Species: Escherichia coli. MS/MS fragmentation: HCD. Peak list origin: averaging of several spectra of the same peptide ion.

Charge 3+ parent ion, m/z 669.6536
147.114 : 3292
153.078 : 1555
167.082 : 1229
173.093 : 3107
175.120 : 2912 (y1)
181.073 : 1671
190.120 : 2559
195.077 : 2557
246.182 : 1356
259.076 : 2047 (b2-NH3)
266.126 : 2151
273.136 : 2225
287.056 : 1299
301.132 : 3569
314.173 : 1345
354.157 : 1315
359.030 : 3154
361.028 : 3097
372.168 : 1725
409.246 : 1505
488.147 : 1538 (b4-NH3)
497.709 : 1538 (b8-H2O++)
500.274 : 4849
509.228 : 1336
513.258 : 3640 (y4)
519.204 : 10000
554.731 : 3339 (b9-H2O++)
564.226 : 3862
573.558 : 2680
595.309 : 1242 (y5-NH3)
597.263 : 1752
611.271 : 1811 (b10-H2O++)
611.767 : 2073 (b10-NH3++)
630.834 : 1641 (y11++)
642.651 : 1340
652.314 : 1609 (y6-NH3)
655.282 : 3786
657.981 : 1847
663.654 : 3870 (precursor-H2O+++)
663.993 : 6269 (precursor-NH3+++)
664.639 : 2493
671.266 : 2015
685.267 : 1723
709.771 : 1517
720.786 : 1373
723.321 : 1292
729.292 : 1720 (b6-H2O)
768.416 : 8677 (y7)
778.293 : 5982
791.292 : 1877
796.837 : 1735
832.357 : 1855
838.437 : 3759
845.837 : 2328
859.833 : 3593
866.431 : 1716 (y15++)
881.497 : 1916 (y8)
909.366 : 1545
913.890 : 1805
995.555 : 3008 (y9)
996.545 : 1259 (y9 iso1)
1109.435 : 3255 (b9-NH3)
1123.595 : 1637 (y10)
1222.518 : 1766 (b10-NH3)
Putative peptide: QM[+15.9949]NDEIHQNLVGVSNHR
Confidence: 99%
Modifications: oxidation on M2 | Molecular formula: C81H131N29O29S | Matched intensity: 36% | Protein: Pyruvate formate-lyase 1-activating enzyme (pflA, P0A9N4) | Location: 133-149 | Residues whose order the peaks leave open: Q1-M2, N3-I6, V11-V13, S14-H16